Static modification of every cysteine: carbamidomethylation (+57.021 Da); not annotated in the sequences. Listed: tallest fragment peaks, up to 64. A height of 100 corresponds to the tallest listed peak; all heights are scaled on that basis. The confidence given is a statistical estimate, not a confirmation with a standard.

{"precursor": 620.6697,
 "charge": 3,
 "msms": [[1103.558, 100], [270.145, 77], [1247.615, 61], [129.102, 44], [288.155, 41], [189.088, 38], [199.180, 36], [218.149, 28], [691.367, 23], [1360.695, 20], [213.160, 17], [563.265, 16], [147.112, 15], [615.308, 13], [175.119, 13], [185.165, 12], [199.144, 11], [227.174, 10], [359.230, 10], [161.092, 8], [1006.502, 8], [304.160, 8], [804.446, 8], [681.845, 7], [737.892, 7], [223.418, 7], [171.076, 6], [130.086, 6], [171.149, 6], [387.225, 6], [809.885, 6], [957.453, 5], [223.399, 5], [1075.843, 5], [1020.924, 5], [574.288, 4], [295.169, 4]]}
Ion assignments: 147.112 = y1; 218.149 = y2; 563.265 = y5; 691.367 = y6; 804.446 = y7; 1006.502 = y9; 1103.558 = y10; 1247.615 = y12; 1360.695 = y13; 189.088 = b2; 288.155 = b3; 387.225 = b4; 129.102 = y1-H2O; 130.086 = y1-NH3; 615.308 = y12-H2O^2+; 171.076 = b2-H2O; 270.145 = b3-H2O; 161.092 = a2; 359.230 = a4; 171.149 = int(VV-CO); 185.165 = int(VL-CO); 199.144 = int(VV); 199.180 = int(LL-CO); 213.160 = int(VL); 227.174 = int(LL)
Proposed sequence: TSVVLLGSPSDIKSEEAK (prob. 99%)
Chemical formula: C80H138N20O30; Mass error: -0.8 ppm; From protein: NAD(P)H-hydrate epimerase (nnrE, A0A060HGH1); Location: 86-103; Neutral mass: 1858.987 Da; Stretches of unproven order: T1-S2, G7-S8, S10-D11, S14-E16

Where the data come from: The sample material stems from Nitrososphaera viennensis EN76. Conditions of this sample: strain: EN76; material: cells; treatment: copper limitation (TETA chelator); time: 13 days; extract: TRIzol protein extract. Protease used: trypsin. Note that the instrument was Q Exactive Plus. Peaks come from MaxQuant's processed lists, in which most multiply charged fragments are given as 1+.